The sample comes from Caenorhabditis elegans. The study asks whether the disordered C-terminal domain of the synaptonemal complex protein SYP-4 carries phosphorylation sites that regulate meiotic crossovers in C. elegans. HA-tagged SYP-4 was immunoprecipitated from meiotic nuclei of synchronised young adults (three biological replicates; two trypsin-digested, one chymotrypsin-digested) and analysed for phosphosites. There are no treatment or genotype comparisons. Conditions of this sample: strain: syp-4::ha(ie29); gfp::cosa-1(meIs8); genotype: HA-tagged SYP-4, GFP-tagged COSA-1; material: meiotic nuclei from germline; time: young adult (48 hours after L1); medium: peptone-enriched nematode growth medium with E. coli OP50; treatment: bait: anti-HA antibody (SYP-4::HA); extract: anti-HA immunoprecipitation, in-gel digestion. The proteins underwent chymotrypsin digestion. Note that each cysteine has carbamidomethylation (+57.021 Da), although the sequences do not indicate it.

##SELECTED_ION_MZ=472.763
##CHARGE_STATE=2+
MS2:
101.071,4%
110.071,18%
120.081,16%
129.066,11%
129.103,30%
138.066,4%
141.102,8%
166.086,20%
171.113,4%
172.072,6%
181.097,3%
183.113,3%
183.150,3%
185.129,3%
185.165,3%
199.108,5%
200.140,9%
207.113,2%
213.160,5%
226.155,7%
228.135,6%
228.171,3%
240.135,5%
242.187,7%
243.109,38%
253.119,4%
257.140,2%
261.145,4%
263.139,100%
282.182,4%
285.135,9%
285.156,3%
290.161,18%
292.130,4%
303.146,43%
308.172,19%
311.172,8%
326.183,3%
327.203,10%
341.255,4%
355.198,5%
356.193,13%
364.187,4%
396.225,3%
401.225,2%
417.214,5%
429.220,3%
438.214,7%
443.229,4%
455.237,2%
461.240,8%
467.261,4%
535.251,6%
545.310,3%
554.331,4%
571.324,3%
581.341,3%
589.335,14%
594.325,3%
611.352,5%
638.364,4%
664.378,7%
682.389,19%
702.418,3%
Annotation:
- y1, 166.086
- y2, 263.139
- y3, 364.187
- y4, 461.240
- y5, 589.335
- y6, 702.418
- b2, 129.066
- b3, 243.109
- b4, 356.193
- b6, 581.341
- b7, 682.389
- y4-H2O, 443.229
- y5-H2O, 571.324
- b5-NH3, 467.261
- b7-H2O, 664.378
- a2, 101.071
- internal PT-CO, 171.113
- internal GN, 172.072
- internal PT-H2O, 181.097
- internal PT, 199.108
- internal NI-CO, 200.140
- internal KP, 226.155
- internal NI, 228.135
- internal IK, 242.187
- internal GNI, 285.156
- internal KPT, 327.203
- F immonium, 120.081
Proposed sequence: AGNIKPTPF 0.99
Chemical formula: C44H69N11O12
Intensity explained: 56%
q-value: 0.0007
Protein's organism: Caenorhabditis elegans
Precursor neutral mass: 943.511 Da
Residues whose order the peaks leave open: A1-G2